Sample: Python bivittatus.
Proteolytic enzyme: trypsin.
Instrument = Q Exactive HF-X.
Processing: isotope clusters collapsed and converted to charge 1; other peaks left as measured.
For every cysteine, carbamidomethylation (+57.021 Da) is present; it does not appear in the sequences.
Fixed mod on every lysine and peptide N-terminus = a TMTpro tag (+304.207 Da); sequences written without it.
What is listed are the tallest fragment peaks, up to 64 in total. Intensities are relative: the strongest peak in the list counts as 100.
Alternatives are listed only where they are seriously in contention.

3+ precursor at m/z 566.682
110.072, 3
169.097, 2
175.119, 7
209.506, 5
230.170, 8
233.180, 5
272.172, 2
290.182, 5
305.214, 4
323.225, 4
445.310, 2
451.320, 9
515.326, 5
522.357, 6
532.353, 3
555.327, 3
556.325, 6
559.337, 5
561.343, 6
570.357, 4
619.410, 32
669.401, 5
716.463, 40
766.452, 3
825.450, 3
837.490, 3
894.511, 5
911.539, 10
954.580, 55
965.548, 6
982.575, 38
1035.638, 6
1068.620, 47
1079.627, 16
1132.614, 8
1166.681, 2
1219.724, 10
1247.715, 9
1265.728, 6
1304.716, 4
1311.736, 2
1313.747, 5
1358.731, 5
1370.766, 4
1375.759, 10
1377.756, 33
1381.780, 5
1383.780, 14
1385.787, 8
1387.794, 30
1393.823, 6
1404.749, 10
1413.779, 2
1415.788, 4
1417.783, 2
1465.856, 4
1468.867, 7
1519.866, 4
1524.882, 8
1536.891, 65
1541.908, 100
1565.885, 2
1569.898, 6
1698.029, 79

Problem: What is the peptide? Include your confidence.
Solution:
#1 ARPGPAGAPPAK [0.99]

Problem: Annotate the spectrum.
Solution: {"y1": 451.320, "y2": 522.357, "y3": 619.410, "y4": 716.463, "y10": 1166.681, "b2": 532.353, "b7": 911.539, "b8": 982.575, "b9": 1079.627, "b11": 1247.715, "b2-17": 515.326, "b4-17": 669.401, "b5-17": 766.452, "b6-17": 837.490, "b7-17": 894.511, "b8-17": 965.548, "a8": 954.580, "a11": 1219.724, "prec": 1698.029, "intact tag": 305.214}